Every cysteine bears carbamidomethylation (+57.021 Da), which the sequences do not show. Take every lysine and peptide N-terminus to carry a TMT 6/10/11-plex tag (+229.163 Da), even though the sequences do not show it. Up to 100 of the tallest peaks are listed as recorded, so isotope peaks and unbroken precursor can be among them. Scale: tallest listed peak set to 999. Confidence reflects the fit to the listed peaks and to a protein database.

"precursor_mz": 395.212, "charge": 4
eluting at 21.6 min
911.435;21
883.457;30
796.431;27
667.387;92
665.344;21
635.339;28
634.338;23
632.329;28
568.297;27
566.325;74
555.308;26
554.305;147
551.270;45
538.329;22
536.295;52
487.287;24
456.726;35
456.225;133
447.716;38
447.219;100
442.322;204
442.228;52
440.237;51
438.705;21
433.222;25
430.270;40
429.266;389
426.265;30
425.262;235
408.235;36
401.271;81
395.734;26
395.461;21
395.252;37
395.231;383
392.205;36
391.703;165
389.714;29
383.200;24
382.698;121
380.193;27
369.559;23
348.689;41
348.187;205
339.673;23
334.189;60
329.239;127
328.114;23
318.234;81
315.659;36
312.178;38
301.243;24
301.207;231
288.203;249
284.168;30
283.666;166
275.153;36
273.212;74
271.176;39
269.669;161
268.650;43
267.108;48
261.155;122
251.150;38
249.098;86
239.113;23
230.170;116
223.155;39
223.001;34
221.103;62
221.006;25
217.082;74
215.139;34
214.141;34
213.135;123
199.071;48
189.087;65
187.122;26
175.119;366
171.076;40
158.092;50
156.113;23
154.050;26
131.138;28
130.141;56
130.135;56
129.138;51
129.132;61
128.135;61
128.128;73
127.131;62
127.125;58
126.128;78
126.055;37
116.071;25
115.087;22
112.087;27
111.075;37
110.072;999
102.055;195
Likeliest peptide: AQHESELEHLR (very high)
Modified residues: only the fixed ones
Molecular formula: C64[13C]4H109N20[15N]O22
Explained intensity: 74%
Neutral mass: 1576.819 Da
Fragment matches:
ion	m/z
immonium E	102.055
immonium H	110.072
immonium H isotope	111.075
immonium R-NH3	112.087
tag reporter	126.128
tag reporter	127.125
tag reporter	127.131
tag reporter	128.128
tag reporter	128.135
tag reporter	129.132
tag reporter	129.138
tag reporter	130.135
tag reporter	130.141
tag reporter	131.138
y1-NH3	158.092
y1	175.119
internal ES-CO	189.087
internal ES-H2O	199.071
y3 2+	213.135
internal ES	217.082
internal HL-CO	223.155
tag ion	230.170
internal HE-CO	239.113
internal HE-H2O	249.098
internal HL	251.150
internal HE	267.108
y4-H2O 2+	268.650
y2-NH3	271.176
a1	273.212
b3-NH3 2+	275.153
b3 2+	283.666
b3 2+ isotope	284.168
y2	288.203
b1	301.207
b4-NH3 2+	339.673
b4 2+	348.187
b4 2+ isotope	348.689
internal LEH	380.193
b5-H2O 2+	382.698
b5-H2O 2+ isotope	383.200
y6-H2O 2+	389.714
b5 2+	391.703
b5 2+ isotope	392.205
a2	401.271
y3-NH3	408.235
y3	425.262
y3 isotope	426.265
b2	429.266
b2 isotope	430.270
b6-H2O 2+	447.219
b6 2+	456.225
b6 2+ isotope	456.726
y4-H2O	536.295
a3	538.329
y4	554.305
y4 isotope	555.308
b3	566.325
y5	667.387
y6	796.431
y7	883.457
b6	911.435

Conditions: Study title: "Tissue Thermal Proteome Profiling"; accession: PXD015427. This one is from Rattus norvegicus. Proteins were subjected to digestion with trypsin. Instrument used: Q Exactive. Fragmentation used: HCD.